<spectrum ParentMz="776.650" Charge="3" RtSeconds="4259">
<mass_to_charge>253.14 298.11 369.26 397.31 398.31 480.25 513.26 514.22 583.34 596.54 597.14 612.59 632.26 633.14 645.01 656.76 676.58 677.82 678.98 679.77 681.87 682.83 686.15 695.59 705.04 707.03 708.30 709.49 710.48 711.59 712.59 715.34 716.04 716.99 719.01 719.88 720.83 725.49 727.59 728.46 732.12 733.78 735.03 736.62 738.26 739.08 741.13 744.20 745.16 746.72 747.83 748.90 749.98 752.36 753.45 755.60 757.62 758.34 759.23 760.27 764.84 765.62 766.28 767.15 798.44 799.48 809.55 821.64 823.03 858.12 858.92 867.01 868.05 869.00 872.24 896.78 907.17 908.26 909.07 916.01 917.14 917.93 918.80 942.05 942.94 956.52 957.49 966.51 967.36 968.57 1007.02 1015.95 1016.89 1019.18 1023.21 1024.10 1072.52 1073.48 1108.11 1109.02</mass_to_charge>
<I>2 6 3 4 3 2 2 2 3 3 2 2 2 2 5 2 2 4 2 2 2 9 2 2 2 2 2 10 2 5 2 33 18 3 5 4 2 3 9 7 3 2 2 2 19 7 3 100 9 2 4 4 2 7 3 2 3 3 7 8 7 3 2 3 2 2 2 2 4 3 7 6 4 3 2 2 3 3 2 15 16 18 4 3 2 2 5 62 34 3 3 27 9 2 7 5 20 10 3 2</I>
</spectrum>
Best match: LALVTDADS[Phospho]VAS[Phospho]AMHGDSHDR (probable, 90%)
Mods: phosphorylation on S9 and phosphorylation on S12
Share of listed intensity explained: 43%
Cleavages seen: 7 of 20
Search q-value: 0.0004
Protein match: Isoform 2 of Mechanosensitive cation channel TMEM63B (Tmem63b, Q3TWI9-2)
Protein positions: 72-92
Residues the ladder does not order: D6-S9, V10-D17, S18-R21
Ions assigned: 298.11: b3+, 397.31: b4+, 514.22: y4+, 681.87: y12++, 682.83: y19-H3PO4+++, 709.49: y19-H2O+++, 715.34: y19+++, 744.20: p-H3PO4+++, 916.01: y16++, 966.51: y17++ or b9+, 1015.95: y18++, 1072.52: y19++, 1108.11: y20++

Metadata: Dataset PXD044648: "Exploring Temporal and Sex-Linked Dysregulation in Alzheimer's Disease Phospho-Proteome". Material from Mus musculus was analysed. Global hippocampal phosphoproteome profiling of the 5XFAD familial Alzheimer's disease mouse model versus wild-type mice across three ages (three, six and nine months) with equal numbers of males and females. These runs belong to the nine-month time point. Sample conditions: material: hippocampus; time: 9 months of age; extract: TiO2-enriched phosphopeptides. The peptides come from proteins digested with trypsin. Acquisition: CID on LTQ Orbitrap Elite. Fragment m/z values are accurate only to about 0.5.